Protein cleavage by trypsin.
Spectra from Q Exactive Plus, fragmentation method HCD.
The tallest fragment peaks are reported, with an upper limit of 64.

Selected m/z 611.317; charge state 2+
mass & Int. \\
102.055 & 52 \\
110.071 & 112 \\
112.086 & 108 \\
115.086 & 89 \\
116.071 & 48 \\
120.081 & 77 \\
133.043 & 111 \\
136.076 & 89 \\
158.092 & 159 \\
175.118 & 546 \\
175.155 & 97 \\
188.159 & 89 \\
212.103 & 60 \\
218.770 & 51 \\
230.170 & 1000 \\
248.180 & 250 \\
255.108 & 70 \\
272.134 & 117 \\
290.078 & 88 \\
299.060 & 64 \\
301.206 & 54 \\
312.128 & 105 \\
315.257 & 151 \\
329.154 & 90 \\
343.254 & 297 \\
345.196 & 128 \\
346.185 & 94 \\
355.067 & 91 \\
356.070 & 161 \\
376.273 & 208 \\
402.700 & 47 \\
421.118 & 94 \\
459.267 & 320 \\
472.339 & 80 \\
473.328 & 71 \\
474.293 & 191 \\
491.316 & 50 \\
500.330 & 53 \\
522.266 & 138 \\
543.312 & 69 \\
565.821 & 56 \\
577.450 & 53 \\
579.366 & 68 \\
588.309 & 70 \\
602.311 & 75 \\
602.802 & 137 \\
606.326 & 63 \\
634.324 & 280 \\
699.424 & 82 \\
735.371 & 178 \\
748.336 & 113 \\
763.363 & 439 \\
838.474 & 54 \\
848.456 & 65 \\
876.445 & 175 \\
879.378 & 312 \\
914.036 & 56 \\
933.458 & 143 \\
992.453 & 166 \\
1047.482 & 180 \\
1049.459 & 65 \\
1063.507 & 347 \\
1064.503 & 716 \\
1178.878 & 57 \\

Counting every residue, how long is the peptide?
Residue count: 8.

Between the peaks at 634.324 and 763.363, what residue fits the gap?
The gap amounts to 129.039; the matching residue is glutamate (E) at residue mass 129.043.

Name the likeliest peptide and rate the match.
[TMT6plex]-LMC[Carbamidomethyl]ELGNR
Estimated probability: 99%

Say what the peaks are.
{"whole tag": 230.17, "y1": 175.12, "b4": 763.36, "y4": 459.27, "y7": 879.38, "b1": 343.25, "b3": 634.32, "b2": 474.29, "a4": 735.37, "b5": 876.45, "y1-17": 158.09, "a1": 315.26, "b6": 933.46, "precursor-17^2": 602.80, "y2-17": 272.13, "y6": 748.34, "immonium C(cam)": 133.04, "immonium R-17": 112.09, "internal MC[Carbamidomethyl]E": 421.12, "y3": 346.19, "y3-17": 329.15, "precursor-18^2": 602.31, "y5": 588.31, "a5": 848.46, "a3": 606.33, "immonium E": 102.06}

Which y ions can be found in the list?
y1, y3, y4, y5, y6 and y7.

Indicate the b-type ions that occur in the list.
b1, b2, b3, b4, b5 and b6.

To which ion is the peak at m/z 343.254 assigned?
m/z 343.254 = b1; the first residue (L), charge 1+.

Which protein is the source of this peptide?
Arf-GAP with coiled-coil, ANK repeat and PH domain-containing protein (ACAP1, A0A8V0XEN4), residues 455 to 462.